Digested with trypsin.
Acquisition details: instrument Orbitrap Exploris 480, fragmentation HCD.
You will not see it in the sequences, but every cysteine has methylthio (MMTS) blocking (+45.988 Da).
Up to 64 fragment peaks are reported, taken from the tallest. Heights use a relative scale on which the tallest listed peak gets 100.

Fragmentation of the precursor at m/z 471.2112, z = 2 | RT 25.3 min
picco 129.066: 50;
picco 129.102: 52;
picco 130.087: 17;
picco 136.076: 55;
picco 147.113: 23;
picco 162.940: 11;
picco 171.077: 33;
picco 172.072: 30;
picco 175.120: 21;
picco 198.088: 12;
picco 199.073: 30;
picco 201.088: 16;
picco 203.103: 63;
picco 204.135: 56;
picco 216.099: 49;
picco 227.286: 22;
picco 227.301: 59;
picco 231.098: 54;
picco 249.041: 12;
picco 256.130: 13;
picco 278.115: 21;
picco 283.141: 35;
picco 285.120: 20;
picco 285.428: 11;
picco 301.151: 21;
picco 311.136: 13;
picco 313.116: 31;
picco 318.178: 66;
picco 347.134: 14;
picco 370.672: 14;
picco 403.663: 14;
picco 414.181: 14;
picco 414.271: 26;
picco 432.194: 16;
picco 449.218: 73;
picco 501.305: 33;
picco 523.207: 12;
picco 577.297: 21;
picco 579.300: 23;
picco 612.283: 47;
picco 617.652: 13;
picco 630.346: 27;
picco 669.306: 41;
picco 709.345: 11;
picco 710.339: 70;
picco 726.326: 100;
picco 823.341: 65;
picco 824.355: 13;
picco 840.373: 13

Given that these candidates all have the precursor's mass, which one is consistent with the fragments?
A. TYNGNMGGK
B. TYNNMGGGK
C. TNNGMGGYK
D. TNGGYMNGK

Choose D, TNGGYMNGK. Ion types: b and y; matched: 3 for A, 5 for B, 5 for C and 9 for D.

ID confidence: 0.99
Fragment ions: 129.10 = y(1)-18, 130.09 = y(1)-17, 136.08 = Y immonium, 147.11 = y(1), 172.07 = int. NG, 198.09 = b(2)-18, 199.07 = b(2)-17, 204.14 = y(2), 216.10 = b(2), 278.12 = int. GGY, 301.15 = y(3)-17, 313.12 = b(4)-17, 318.18 = y(3), 432.19 = y(4)-17, 449.22 = y(4), 612.28 = y(5), 669.31 = y(6), 726.33 = y(7), 823.34 = y(8)-17, 840.37 = y(8)